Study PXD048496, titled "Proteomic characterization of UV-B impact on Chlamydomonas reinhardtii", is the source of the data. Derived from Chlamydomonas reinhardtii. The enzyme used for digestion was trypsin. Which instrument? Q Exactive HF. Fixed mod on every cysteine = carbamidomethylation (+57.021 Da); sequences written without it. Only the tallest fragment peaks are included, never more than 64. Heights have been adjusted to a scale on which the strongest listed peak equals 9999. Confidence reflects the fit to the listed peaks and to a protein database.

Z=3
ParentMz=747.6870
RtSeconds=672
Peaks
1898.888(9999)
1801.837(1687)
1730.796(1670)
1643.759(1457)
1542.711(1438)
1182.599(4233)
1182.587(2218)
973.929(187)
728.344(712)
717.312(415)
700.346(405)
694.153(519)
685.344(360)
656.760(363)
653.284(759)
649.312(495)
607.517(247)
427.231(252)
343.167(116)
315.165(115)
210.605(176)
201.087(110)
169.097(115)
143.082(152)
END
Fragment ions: 143.08 (b2+), 169.10 (internal PA), 201.09 (internal AE), 315.17 (a4+), 343.17 (b4+), 649.31 (y14++), 728.34 (y16++), 1182.60 (y13+), 1542.71 (y17+), 1643.76 (y18+), 1730.80 (y19+), 1801.84 (y20+), 1898.89 (y21+)
Likeliest peptide: AAAEPASTSSAN(+0.98)GSGPGGAAAERPR
Reliability: good, 85%
Bond coverage: 9 of 24 | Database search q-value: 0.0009 | Order not shown by the fragments: A3-E4, S10-A11, G13-R25